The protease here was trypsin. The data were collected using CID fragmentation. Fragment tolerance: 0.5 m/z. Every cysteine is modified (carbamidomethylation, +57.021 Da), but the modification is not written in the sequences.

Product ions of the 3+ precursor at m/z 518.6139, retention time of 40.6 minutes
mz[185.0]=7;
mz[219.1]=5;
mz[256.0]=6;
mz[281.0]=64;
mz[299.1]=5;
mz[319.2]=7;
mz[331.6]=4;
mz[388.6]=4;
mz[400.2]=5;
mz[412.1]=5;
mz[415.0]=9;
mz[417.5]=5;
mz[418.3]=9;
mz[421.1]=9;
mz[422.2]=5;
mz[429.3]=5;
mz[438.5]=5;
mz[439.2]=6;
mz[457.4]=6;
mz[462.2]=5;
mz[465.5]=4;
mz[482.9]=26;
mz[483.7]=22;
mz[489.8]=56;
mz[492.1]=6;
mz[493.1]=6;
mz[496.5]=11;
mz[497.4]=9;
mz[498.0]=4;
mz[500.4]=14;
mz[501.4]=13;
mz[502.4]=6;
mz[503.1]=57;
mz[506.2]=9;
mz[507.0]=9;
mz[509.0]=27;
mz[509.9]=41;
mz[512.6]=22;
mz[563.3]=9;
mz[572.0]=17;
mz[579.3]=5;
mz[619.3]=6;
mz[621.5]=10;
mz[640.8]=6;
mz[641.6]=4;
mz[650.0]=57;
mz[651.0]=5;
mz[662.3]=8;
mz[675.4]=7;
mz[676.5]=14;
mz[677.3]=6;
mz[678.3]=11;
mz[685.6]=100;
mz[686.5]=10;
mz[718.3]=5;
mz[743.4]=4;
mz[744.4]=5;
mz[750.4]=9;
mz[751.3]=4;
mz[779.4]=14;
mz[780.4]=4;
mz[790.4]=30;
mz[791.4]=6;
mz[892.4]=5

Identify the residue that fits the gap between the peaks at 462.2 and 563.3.
The spacing comes out at 101.1. That corresponds to threonine (T), residue mass 101.0.

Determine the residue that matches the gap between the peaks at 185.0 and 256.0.
Peak-to-peak difference 71.0; matches alanine (A), residue mass 71.0.

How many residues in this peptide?
The peptide has 15 residues.

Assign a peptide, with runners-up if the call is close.
SPAGVIHLTDTSVTR (confidence 0.99)

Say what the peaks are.
m/z 462.2: y4
m/z 563.3: y5
m/z 678.3: y6
m/z 779.4: y7
m/z 892.4: y8
m/z 572.0: y10(2+)
m/z 621.5: y11(2+)
m/z 650.0: y12(2+)
m/z 685.6: y13(2+)
m/z 489.8: y14(3+)
m/z 185.0: b2
m/z 256.0: b3
m/z 412.1: b5
m/z 662.3: b7
m/z 496.5: b10(2+)
m/z 676.5: y13-H2O(2+)
m/z 512.6: precursor-H2O(3+)
m/z 780.4: y7 iso1

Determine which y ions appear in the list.
y4, y5, y6, y7, y8, y10, y11, y12, y13 and y14.

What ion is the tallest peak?
At m/z 685.6 the ion is y13(2+), which denotes the last 13 residues (AGVIHLTDTSVTR), charge 2+.